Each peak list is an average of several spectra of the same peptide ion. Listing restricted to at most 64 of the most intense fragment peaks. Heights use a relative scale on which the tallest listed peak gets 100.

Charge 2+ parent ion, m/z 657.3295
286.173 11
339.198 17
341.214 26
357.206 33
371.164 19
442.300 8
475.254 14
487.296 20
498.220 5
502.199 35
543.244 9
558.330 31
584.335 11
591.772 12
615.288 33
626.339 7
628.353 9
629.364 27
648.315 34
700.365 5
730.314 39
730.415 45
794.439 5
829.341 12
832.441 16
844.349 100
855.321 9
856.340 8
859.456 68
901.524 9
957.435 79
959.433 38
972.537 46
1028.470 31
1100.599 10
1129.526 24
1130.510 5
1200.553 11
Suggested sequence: LATAINDLMQSH
Match confidence: confident
Next best: none in contention
PTMs: none; Share of listed intensity explained: 54%
Peak assignments: 286.173 (b3), 339.198 (b4-H2O), 357.206 (b4), 371.164 (y3), 502.199 (y4), 584.335 (b6), 591.772 (y11-H2O^2), 615.288 (y5), 648.315 (parent-H2O^2), 730.314 (y6), 794.439 (b8-H2O), 844.349 (y7), 957.435 (y8), 1028.470 (y9), 1129.526 (y10), 1200.553 (y11)

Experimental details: Origin (species): Zea mays. The peptide ions were fragmented by CID.